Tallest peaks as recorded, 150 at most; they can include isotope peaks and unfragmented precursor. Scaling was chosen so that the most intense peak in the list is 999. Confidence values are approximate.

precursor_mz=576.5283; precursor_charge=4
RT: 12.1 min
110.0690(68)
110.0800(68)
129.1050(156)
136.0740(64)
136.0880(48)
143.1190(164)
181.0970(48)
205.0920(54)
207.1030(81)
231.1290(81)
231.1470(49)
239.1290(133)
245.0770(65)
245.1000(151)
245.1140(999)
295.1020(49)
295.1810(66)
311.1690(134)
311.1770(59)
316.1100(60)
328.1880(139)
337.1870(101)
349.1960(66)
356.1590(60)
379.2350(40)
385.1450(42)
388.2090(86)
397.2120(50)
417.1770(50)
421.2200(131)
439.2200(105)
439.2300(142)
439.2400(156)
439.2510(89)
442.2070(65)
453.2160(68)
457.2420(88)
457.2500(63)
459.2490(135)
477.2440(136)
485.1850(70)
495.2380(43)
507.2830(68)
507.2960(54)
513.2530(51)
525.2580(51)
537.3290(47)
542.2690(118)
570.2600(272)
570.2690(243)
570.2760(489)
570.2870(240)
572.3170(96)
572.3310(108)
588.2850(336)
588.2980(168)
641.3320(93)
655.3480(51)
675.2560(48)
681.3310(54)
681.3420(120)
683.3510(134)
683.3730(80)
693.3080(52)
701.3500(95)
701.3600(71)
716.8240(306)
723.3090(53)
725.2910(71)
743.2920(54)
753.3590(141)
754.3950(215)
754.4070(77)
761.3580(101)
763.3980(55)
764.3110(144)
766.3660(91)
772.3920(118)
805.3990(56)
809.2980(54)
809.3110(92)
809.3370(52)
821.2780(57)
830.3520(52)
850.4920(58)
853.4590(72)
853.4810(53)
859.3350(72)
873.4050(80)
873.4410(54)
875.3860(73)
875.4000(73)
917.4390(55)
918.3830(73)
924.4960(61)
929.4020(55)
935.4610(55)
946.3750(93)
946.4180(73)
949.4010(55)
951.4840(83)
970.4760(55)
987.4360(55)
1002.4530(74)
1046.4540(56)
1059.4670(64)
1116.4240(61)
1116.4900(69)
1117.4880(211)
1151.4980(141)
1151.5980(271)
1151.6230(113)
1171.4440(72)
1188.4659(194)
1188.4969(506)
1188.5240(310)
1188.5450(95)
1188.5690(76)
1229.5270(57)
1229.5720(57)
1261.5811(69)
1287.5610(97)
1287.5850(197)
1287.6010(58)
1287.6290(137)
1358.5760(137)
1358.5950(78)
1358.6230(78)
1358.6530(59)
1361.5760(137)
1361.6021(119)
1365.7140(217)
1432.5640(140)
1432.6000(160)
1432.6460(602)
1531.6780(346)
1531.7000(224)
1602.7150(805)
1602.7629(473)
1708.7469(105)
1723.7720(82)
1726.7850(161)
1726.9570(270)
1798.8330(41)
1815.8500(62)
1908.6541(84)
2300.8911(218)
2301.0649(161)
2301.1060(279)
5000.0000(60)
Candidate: EAKQMIAVADENQNHHLEPE
Certainty: 0.99
Runners-up: -
PTMs: none | Intensity explained: 28% | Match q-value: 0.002 | Protein: 45 kDa calcium-binding protein (SDF4, Q9BRK5) | Residues: 318-337 | Protein's organism: Homo sapiens | Neutral mass: 2302.084 Da
Fragment ions:
| m/z | ion |
|---|---|
| 245.1140 | y2 |
| 761.3580 | y6 |
| 875.4000 | y7 |
| 1117.4880 | y9 |
| 1361.5760 | y11 |
| 1432.6000 | y12 |
| 716.8240 | y12++ |
| 1531.6780 | y13 |
| 1602.7150 | y14 |
| 457.2420 | b4 |
| 588.2850 | b5 |
| 701.3600 | b6 |
| 772.3920 | b7 |
| 1229.5270 | y10-NH3 |
| 311.1690 | b3-H2O |
| 439.2300 | b4-H2O |
| 570.2690 | b5-H2O |
| 683.3510 | b6-H2O |
| 754.3950 | b7-H2O |
| 853.4590 | b8-H2O |
| 924.4960 | b9-H2O |
| 1798.8330 | b16-H2O |
| 316.1100 | internal ADE |
| 388.2090 | internal HHL |
| 477.2440 | internal HLEP |
| 110.0690 | imm H |

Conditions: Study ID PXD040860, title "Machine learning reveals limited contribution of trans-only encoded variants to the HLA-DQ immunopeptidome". Taxon: Homo sapiens. Sample conditions: run type: fraction series; strain: IHW09063; material: HLA-homozygous B lymphoblastoid cells; medium: RPMI with 15% fetal bovine serum and sodium pyruvate; extract: HLA-DQ-bound peptides (SPVL3 antibody affinity eluate); fraction: RP-HPLC fraction 18. These peptides were analyzed without prior protease digestion. Acquired on TripleTOF 5600.